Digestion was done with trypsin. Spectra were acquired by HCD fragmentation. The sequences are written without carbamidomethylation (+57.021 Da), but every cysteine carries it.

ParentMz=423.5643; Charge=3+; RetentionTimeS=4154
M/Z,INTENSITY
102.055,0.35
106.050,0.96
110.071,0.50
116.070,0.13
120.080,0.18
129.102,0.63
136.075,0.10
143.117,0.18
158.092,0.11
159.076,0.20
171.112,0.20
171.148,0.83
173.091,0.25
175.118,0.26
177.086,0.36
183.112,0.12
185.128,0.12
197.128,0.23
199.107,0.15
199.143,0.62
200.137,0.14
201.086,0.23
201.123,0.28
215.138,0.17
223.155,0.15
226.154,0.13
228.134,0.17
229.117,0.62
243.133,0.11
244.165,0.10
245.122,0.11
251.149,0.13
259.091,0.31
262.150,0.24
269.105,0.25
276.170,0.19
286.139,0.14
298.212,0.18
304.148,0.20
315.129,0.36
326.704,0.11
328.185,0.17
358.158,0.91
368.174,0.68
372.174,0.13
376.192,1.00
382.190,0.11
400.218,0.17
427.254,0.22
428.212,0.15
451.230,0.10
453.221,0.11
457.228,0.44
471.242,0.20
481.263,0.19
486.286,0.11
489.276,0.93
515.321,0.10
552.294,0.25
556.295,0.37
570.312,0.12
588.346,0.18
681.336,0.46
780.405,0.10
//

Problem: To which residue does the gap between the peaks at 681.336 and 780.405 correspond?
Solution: With a residue mass of 99.068, valine (V) matches the gap of 99.069.

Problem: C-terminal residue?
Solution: R, arginine.

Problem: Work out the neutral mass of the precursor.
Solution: From (m/z − 1.00728) × 3 we get 1267.671 Da.

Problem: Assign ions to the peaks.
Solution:
mz,ion
175.118,y_1
262.150,y_2
376.192,y_3
489.276,y_4
588.346,y_5
368.174,b_3
552.294,b_5
681.336,b_6
780.405,b_7
158.092,y_1-NH3
245.122,y_2-NH3
382.190,int. MHI
451.230,int. HIAE
102.055,imm(E)
110.071,imm(H)

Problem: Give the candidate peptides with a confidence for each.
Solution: VMHIAEVLNSR
Reliability: very high, 99%

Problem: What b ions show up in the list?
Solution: b3, b5, b6 and b7.

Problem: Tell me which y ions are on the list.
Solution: y1, y2, y3, y4 and y5.

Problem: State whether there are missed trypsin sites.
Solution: No site was missed.

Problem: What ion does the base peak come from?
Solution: The ion y_3 accounts for m/z 376.192: the last 3 residues (NSR), charge 1+.